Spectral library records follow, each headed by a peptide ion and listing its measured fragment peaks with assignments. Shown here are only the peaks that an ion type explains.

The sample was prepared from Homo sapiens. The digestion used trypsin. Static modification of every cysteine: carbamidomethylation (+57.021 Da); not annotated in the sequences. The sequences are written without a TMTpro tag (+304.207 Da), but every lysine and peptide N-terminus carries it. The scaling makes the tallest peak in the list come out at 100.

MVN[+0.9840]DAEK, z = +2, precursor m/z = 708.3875
302.098 1 int N[+0.9840]DA
305.215 38 tag ion
408.260 32 a_1
431.140 1 int N[+0.9840]DAE
436.255 100 b_1
451.320 44 y_1
507.328 13 a_2
535.323 41 b_2
562.351 1 y_2-H2O
580.363 16 y_2
633.387 1 y_3-H2O
650.350 53 b_3
651.400 48 y_3
748.415 3 y_4-H2O
765.376 35 b_4
766.428 45 y_4
808.421 1 a_5
836.411 9 b_5
863.445 2 y_5-H2O
881.453 43 y_5
937.463 4 a_6
965.457 14 b_6
980.524 14 y_6
Reliability: confident

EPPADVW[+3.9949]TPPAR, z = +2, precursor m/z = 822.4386
112.087 5 imm R-NH3
169.097 8 int PA
175.119 37 y_1
195.113 6 int PP
266.150 10 int PPA
284.124 11 int PAD
305.214 19 tag ion
381.177 33 int PPAD
383.192 5 int PADV
406.262 44 a_1
423.235 45 y_4-NH3
434.257 100 b_1
440.261 53 y_4
480.245 10 int PPADV
531.310 5 b_2
541.309 10 y_5
670.322 15 int PPADVW[+3.9949]
714.356 28 y_6-NH3
731.383 8 y_6
814.426 14 b_5
830.452 86 y_7
945.479 6 y_8
1016.516 5 y_9
1113.569 16 y_10
1192.610 6 y_11-H2O
1210.622 93 y_11
Reliability: fairly confident

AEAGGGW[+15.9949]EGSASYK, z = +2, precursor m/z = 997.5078
136.076 5 imm Y
305.214 61 tag ion
348.257 44 a_1
376.252 92 b_1
451.320 100 y_1
477.299 18 a_2
505.294 93 b_2
548.335 15 a_3
576.330 49 b_3
614.384 49 y_2
615.309 5 y_8-H2O++
633.353 29 b_4
662.376 5 a_5
690.375 43 b_5
701.415 53 y_3
719.399 14 a_6
747.396 71 b_6
772.453 25 y_4
859.486 13 y_5
916.507 33 y_6
921.474 6 a_7
949.470 22 b_7
1027.538 5 y_7-H2O
1045.549 14 y_7
1050.521 6 a_8
1078.512 17 b_8
1135.535 9 b_9
1194.575 7 a_10
1204.557 10 b_10-H2O
1222.566 12 b_10
1229.611 50 y_8-H2O
1275.594 6 b_11-H2O
1362.619 5 b_12-H2O
1380.626 6 b_12
1418.687 8 y_11
1489.723 6 y_12
Reliability: fairly confident